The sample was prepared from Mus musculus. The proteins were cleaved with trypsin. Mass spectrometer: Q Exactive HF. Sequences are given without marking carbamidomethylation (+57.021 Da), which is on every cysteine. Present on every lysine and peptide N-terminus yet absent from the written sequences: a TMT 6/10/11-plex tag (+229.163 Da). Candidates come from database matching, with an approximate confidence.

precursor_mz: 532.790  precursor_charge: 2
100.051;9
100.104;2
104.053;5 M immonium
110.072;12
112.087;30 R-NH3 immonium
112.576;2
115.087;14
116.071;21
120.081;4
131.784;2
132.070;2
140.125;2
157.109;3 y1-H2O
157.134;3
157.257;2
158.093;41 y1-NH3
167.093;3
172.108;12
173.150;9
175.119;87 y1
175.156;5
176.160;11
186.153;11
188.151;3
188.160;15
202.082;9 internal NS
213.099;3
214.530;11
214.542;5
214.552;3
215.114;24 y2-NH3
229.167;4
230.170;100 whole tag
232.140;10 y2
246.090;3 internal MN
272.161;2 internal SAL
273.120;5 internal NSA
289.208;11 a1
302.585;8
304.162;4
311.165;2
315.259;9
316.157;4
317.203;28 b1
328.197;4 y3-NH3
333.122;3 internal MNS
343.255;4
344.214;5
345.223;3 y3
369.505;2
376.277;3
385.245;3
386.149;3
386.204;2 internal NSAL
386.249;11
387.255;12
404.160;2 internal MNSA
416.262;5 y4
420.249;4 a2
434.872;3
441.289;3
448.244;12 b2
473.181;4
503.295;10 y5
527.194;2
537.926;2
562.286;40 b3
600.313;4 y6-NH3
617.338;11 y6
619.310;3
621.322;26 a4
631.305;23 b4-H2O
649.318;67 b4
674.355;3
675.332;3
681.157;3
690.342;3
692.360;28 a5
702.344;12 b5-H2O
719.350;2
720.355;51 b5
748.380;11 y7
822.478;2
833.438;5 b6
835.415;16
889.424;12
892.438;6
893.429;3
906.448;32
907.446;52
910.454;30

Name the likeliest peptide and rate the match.
SMNSALGR (99%)

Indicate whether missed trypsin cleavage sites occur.
It has none.